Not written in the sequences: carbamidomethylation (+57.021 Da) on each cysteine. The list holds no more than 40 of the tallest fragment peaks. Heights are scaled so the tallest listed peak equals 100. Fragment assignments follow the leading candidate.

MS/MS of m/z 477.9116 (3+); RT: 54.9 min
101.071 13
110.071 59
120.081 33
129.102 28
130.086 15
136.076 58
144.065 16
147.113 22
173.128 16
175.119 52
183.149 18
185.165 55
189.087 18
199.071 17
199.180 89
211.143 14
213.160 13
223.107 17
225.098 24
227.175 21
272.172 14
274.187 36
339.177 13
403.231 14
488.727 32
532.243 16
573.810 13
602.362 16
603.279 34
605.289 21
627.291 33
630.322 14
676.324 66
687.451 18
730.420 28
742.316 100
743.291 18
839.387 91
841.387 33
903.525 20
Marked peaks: immonium H (110.071), immonium Y (136.076), y1 (175.119), a2 (199.180), SH internal (225.098), b2 (227.175), y2 (274.187), y3 (403.231), y8^2 (488.727), y9^2 (532.243), y11^2 (603.279), y5 (605.289), y6 (676.324), y7 (839.387)
Putative IDs:
1) LLAASHYASDEVR	0.99
Molecular formula: C62H98N18O21; Theoretical neutral mass: 1430.7154 Da; Intensity explained: 50%; Backbone bonds with an ion: 9 of 12; Protein: Spectrin alpha chain, non-erythrocytic 1 (Sptan1, P16546); Protein's organism: Mus musculus; Precursor neutral mass: 1430.713 Da; Termini: one end was not made by the enzyme; Residues the ladder does not order: S9-D10

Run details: The sample was taken from Mus musculus. Conditions of this sample: genotype: wild type. Protein cleavage by trypsin. These are HCD spectra acquired on Q Exactive Plus.